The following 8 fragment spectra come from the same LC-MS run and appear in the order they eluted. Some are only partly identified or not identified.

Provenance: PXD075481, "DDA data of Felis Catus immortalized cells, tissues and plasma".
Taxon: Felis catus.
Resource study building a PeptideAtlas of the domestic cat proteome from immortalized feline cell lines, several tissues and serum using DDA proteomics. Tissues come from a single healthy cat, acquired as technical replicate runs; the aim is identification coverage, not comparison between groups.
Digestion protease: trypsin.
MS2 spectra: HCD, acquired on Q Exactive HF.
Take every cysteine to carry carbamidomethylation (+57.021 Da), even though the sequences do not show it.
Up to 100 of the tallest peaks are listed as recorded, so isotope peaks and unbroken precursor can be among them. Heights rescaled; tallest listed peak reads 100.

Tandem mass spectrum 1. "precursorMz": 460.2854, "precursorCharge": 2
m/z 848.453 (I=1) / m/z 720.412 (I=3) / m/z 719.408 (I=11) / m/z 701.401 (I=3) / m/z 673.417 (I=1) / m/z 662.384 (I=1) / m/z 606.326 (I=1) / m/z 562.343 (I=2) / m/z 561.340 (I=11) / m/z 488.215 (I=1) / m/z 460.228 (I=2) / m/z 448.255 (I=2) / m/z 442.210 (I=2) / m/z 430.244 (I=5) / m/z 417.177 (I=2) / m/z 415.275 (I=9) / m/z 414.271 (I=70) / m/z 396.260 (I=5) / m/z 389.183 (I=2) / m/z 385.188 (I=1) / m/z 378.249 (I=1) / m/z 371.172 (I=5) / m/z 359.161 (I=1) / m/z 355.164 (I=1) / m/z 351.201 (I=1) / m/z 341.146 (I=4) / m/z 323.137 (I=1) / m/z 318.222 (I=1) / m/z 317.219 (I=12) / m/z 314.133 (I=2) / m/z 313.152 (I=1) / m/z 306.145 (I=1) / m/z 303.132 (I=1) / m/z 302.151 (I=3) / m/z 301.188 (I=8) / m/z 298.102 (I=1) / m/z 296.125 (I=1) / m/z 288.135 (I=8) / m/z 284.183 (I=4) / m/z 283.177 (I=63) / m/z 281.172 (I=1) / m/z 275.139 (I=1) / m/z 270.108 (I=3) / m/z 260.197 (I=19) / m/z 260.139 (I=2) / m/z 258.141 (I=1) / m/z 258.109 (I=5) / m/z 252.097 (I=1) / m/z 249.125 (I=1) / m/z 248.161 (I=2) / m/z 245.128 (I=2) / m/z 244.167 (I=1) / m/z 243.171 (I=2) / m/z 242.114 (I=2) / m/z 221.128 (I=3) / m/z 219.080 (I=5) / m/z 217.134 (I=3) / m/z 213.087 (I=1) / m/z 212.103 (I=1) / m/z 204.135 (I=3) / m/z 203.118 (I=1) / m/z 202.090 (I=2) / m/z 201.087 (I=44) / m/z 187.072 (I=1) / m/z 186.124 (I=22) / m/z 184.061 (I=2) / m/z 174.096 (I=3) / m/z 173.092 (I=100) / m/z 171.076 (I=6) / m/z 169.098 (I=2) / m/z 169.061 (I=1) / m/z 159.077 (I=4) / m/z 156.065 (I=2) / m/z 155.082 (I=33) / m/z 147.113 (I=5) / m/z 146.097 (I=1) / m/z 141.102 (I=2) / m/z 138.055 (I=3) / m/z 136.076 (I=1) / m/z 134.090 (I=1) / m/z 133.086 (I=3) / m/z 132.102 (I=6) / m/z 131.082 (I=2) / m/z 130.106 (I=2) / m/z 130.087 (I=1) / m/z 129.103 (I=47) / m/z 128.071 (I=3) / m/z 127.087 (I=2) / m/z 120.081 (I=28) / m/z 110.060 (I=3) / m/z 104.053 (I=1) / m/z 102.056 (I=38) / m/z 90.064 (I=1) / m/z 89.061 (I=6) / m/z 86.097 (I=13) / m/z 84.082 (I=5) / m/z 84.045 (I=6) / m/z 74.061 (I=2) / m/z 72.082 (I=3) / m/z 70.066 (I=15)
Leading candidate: unidentified

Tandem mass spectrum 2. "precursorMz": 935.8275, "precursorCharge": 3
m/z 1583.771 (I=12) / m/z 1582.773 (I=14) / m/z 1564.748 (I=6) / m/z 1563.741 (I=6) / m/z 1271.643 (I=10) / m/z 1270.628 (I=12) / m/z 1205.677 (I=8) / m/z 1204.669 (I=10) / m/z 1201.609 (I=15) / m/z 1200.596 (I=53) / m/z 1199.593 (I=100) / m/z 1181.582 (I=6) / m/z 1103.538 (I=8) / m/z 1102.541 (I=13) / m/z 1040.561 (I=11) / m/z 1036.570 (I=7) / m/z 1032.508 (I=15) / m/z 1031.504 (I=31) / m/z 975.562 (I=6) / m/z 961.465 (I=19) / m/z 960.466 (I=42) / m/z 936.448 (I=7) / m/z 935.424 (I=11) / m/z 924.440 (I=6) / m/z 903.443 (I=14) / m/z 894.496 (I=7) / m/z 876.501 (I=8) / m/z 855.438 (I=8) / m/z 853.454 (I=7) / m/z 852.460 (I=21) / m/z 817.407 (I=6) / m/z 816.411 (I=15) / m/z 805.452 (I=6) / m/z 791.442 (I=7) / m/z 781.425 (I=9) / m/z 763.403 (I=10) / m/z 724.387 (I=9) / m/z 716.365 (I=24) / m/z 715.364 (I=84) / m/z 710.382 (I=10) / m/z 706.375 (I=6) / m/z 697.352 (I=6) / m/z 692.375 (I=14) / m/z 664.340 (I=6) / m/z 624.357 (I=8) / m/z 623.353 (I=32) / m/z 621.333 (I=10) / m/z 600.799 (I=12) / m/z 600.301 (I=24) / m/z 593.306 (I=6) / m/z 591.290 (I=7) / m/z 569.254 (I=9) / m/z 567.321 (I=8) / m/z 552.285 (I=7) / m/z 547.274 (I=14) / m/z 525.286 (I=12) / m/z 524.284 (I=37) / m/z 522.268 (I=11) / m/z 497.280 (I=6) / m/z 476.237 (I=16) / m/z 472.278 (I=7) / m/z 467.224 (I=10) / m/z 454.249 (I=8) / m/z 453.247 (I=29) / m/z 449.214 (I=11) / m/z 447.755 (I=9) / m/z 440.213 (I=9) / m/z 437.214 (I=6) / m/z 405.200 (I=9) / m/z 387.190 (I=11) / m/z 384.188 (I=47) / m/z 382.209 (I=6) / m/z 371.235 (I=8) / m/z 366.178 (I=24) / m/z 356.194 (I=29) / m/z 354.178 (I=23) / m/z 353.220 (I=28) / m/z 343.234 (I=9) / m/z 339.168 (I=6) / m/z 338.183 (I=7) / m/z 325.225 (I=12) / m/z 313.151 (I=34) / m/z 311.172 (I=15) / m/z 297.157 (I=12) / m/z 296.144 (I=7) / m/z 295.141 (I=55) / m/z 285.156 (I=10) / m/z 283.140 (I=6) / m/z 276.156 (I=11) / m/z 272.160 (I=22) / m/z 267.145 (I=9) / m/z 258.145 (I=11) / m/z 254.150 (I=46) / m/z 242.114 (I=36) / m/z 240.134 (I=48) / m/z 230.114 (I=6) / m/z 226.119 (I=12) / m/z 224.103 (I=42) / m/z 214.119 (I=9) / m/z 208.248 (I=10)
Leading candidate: no reliable match

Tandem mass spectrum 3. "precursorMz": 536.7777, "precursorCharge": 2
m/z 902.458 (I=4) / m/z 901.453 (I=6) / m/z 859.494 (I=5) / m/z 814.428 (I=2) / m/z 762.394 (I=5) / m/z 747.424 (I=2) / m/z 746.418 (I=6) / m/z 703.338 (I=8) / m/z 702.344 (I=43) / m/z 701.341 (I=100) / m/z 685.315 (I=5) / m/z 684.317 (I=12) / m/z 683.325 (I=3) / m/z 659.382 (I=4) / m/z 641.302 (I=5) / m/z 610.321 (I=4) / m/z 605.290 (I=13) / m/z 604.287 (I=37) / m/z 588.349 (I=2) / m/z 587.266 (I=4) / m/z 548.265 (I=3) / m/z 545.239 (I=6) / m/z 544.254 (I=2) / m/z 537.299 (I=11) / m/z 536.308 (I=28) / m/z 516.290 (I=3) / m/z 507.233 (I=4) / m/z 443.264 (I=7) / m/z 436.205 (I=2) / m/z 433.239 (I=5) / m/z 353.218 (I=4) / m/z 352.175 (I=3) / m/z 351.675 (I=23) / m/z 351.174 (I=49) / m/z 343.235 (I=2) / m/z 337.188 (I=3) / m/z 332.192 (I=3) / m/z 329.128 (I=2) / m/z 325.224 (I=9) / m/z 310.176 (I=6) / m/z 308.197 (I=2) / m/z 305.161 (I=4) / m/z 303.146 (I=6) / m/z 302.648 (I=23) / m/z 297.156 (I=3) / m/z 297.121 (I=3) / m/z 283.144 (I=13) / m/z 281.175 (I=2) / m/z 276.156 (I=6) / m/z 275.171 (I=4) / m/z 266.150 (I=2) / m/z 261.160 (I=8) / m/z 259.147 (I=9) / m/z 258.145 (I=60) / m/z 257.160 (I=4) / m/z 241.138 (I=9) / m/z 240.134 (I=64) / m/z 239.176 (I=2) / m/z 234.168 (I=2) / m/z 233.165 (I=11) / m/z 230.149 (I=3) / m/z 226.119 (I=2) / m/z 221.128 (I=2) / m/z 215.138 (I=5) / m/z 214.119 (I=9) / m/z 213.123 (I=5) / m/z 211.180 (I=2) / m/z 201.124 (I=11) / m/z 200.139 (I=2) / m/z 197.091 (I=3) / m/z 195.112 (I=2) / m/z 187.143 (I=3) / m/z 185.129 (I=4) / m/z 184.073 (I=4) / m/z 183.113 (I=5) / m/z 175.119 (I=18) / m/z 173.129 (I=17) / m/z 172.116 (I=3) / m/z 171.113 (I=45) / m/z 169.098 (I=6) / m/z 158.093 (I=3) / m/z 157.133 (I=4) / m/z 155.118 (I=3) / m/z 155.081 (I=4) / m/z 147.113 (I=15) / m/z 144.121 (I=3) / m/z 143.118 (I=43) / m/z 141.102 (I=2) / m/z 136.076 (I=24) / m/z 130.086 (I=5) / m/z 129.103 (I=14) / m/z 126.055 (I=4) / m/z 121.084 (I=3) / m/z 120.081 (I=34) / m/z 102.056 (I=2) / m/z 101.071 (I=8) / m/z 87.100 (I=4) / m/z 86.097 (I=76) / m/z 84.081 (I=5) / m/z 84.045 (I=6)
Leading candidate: FYTIDTGQK
P(correct): 80%
Annotated peaks: 147.113: y1, 275.171: y2, 332.192: y3, 433.239: y4, 548.265: y5, 762.394: y7, 129.103: y1-H2O, 130.086: y1-NH3, 257.160: y2-H2O, 258.145: y2-NH3, 283.144: a2, 84.045: Imm-Q-NH3, 84.081: Imm-K-NH3, 86.097: Imm-L/I, 101.071: Imm-Q, 120.081: Imm-F, 136.076: Imm-Y, 87.100: Imm-L/I M+1, 121.084: Imm-F M+1, 259.147: y2-NH3 M+1

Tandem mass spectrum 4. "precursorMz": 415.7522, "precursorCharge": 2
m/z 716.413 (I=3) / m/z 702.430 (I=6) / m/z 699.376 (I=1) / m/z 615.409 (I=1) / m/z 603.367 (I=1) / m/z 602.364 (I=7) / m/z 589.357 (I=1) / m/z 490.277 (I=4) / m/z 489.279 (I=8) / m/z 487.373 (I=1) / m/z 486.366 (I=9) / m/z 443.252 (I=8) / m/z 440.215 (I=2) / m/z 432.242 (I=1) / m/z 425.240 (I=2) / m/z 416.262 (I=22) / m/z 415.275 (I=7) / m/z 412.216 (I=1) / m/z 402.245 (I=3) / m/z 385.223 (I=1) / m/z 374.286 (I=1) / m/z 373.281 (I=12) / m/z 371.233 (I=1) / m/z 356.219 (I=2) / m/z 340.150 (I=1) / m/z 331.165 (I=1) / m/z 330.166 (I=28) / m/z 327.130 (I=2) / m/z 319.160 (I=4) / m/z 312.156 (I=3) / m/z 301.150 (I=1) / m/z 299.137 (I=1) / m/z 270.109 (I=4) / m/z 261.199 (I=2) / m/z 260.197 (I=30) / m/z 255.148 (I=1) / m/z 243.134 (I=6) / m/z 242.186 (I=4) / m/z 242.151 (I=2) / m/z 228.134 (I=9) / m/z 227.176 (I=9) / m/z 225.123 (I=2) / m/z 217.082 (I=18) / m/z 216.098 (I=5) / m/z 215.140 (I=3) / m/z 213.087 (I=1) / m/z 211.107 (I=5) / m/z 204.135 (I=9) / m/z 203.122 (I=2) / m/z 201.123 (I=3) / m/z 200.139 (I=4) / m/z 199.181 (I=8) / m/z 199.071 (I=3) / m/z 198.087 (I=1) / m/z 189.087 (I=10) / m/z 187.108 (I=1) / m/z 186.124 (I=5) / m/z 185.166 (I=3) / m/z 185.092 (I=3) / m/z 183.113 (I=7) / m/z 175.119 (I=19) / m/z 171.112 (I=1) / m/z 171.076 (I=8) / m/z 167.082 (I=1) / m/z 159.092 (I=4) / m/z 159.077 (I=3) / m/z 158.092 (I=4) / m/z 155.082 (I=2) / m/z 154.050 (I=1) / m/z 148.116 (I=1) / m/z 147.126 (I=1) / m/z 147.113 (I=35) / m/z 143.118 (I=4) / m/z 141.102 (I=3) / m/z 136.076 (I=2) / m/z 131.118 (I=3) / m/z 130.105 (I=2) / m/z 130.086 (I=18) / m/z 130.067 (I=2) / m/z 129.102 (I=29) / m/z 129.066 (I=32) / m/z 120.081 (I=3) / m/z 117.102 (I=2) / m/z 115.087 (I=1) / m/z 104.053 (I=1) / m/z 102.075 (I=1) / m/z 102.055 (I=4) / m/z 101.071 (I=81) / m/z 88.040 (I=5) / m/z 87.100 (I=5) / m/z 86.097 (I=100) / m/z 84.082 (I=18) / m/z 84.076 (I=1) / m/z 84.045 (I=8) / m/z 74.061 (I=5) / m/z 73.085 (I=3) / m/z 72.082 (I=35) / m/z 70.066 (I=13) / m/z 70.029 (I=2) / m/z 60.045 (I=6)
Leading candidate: GASEILLK
P(correct): 45%
Close rivals: GASEIILK (prob. 45%)
The sequence fits with Ile and with Leu.
Annotated peaks (best match): 147.113: y1, 260.197: y2, 373.281: y3, 486.366: y4, 615.409: y5, 129.066: b2, 216.098: b3, 129.102: y1-H2O, 130.086: y1-NH3, 242.186: y2-H2O, 198.087: b3-H2O, 327.130: b4-H2O, 440.215: b5-H2O, 101.071: a2, 159.077: internal AS, 189.087: internal SE-CO, 199.071: internal SE-H2O, 199.181: internal IL-CO, 215.140: internal EI-CO, 217.082: internal SE, 225.123: internal EI-H2O, 227.176: internal IL, 243.134: internal EI, 312.156: internal SEI-H2O, 330.166: internal SEI, 356.219: internal EIL, 443.252: internal SEIL, 60.045: Imm-S, 84.045: Imm-E-H2O, 84.082: Imm-K-NH3, 86.097: Imm-L/I, 102.055: Imm-E, 87.100: Imm-L/I M+1, 102.075: a2 M+1, 130.105: y1-H2O M+1, 148.116: y1 M+1, 261.199: y2 M+1, 374.286: y3 M+1, 487.373: y4 M+1

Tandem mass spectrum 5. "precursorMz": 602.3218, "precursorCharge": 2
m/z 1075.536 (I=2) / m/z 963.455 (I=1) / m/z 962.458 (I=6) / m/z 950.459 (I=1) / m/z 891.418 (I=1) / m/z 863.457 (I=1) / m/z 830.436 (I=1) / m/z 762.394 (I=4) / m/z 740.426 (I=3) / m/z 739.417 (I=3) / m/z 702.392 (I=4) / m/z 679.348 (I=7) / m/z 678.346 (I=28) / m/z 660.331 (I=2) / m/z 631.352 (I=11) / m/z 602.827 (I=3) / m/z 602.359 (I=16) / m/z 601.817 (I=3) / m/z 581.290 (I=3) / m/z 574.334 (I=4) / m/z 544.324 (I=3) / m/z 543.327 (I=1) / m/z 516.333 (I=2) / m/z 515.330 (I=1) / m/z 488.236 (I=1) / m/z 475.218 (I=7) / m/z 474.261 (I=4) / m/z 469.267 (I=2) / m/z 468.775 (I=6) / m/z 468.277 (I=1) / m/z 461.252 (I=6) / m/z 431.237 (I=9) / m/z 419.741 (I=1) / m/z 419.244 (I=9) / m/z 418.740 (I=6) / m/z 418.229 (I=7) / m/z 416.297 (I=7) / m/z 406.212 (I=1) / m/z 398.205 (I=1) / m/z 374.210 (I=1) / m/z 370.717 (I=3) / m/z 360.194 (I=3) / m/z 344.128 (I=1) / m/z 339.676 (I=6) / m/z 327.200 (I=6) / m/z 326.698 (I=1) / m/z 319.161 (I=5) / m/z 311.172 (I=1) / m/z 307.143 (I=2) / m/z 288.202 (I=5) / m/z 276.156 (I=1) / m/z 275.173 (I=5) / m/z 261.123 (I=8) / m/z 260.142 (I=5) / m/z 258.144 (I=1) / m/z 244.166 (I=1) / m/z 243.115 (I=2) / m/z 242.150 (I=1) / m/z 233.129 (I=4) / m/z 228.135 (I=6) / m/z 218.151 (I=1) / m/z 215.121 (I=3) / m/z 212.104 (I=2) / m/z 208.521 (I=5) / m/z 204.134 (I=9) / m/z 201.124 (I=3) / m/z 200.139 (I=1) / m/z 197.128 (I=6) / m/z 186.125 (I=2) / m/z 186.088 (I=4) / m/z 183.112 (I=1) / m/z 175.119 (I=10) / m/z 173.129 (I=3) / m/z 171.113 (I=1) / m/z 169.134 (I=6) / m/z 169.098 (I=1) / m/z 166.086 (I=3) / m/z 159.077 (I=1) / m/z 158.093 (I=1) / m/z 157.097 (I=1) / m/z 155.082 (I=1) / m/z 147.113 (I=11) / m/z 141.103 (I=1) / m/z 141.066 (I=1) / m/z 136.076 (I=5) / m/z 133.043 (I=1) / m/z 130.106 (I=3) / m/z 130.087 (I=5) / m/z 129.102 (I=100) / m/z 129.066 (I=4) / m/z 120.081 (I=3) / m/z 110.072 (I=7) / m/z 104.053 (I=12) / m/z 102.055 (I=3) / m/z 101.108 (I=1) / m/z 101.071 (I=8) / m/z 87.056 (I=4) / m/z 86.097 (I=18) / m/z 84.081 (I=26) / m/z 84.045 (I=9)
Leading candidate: not identified

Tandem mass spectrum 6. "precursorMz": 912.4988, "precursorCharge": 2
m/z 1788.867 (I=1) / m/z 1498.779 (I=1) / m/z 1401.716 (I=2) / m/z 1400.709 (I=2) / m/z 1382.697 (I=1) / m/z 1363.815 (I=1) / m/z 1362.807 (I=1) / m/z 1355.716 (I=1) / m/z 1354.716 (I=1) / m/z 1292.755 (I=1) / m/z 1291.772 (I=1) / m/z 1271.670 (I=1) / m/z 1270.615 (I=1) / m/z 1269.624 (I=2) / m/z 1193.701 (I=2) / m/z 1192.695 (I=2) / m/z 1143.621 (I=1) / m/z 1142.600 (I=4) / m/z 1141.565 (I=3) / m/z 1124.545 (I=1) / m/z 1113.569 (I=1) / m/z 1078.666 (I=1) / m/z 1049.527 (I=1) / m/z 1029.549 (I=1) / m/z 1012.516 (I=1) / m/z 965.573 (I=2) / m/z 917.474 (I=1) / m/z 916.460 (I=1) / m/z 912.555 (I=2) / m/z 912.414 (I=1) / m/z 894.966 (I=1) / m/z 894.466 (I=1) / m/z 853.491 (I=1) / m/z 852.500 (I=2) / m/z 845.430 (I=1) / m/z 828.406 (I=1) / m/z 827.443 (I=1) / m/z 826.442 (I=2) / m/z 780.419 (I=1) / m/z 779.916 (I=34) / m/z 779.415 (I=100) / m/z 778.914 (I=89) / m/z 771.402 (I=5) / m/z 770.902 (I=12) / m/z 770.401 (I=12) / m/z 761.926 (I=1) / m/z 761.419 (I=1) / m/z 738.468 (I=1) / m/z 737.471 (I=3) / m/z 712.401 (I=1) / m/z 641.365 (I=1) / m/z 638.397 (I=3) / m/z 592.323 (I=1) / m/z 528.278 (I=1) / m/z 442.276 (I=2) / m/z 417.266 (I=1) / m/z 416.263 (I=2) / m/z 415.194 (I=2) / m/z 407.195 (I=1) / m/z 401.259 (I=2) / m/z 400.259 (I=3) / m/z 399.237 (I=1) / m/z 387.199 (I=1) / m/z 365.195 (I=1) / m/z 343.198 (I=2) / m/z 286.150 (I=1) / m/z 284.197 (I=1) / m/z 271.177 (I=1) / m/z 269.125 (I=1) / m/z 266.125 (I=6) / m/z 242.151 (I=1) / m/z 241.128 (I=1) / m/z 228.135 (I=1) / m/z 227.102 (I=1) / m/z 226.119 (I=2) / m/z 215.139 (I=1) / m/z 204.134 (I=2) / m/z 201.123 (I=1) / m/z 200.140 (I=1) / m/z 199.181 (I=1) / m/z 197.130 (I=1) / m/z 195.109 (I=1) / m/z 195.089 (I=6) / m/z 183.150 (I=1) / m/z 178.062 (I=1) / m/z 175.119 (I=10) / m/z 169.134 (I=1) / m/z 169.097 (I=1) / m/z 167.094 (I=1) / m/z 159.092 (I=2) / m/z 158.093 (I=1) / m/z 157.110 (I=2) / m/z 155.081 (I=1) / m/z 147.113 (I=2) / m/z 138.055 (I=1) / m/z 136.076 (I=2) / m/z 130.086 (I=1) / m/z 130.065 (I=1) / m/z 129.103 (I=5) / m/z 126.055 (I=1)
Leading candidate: unidentified

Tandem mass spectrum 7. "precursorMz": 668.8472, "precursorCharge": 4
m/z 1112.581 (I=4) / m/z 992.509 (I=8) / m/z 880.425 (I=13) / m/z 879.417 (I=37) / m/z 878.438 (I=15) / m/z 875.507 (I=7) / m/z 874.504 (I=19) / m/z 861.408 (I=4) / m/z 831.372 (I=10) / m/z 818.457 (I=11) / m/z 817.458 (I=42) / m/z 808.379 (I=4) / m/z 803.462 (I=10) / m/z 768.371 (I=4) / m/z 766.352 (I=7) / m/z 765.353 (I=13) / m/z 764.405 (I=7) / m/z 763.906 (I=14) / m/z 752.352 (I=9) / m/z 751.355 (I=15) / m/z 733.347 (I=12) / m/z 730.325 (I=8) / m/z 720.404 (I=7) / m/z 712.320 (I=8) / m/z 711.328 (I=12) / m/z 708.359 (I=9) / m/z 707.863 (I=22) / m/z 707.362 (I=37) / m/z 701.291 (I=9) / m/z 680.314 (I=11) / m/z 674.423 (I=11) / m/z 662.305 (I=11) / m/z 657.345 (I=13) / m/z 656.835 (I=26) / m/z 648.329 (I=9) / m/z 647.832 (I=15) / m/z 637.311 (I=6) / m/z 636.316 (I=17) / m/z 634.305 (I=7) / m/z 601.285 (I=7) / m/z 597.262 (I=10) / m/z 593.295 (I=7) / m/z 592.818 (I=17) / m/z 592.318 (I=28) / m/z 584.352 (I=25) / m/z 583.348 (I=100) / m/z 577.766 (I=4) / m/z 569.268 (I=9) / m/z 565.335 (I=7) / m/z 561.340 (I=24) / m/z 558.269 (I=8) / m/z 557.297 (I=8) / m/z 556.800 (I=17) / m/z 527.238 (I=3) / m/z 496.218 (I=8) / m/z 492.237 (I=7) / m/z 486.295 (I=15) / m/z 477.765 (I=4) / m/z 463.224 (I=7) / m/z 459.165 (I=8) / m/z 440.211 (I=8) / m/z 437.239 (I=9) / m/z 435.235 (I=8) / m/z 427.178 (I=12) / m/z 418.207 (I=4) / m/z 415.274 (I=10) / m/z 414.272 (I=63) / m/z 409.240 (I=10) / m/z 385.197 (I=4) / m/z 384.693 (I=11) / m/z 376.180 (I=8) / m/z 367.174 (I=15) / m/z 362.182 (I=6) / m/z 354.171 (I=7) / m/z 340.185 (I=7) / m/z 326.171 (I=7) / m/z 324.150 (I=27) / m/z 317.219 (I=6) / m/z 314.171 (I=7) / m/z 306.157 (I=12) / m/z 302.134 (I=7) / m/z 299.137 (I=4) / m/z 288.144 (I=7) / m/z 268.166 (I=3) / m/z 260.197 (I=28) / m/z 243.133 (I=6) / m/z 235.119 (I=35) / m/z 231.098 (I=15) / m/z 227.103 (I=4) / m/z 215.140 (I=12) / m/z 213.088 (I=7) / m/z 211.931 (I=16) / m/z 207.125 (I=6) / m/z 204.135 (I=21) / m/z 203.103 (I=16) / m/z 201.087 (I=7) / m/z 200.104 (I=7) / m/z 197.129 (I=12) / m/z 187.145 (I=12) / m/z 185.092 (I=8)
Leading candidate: no confident match

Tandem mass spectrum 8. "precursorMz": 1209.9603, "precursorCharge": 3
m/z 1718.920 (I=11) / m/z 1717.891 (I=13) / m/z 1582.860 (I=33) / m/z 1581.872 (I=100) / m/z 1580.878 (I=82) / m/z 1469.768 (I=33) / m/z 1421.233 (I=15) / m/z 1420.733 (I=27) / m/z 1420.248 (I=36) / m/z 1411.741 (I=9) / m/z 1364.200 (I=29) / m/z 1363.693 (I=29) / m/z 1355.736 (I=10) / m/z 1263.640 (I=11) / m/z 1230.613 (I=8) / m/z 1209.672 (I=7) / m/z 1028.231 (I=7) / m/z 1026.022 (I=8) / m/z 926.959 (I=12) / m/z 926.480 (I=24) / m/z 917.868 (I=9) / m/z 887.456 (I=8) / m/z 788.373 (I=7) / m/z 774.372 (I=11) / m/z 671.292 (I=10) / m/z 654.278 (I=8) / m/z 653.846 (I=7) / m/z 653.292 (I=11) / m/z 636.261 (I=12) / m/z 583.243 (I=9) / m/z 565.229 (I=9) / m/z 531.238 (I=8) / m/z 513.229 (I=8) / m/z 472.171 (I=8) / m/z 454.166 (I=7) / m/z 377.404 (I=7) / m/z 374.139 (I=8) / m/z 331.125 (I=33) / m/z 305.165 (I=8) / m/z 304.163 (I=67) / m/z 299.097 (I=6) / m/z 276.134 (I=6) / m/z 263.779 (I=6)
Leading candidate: unassigned